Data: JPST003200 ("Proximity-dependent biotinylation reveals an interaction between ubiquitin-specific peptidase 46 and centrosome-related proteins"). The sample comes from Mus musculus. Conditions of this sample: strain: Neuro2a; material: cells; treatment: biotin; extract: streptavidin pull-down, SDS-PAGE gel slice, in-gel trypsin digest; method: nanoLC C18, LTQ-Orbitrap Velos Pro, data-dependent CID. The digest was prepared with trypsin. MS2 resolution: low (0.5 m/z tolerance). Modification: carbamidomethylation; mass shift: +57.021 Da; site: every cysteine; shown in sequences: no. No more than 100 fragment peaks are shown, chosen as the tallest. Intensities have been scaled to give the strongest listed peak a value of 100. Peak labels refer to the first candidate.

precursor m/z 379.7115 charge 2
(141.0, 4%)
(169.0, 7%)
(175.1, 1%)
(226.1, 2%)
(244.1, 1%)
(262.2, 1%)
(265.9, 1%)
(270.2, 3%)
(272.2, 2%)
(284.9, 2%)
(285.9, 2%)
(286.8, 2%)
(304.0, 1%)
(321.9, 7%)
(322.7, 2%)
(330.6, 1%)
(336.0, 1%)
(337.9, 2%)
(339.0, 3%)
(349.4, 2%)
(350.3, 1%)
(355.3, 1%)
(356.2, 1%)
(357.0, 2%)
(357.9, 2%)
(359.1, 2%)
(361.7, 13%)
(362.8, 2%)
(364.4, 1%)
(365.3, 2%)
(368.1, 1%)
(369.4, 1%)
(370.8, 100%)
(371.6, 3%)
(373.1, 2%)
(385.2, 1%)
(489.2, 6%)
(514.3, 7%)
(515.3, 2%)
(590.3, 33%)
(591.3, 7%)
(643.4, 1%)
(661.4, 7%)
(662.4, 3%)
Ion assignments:
169.0	b2-NH3
370.8	precursor-H2O²⁺
Assignment: QGTTVPR, 40%; or DKGVPSR, 10%; or another sequence or form, 50%
Neutral mass: 757.408 Da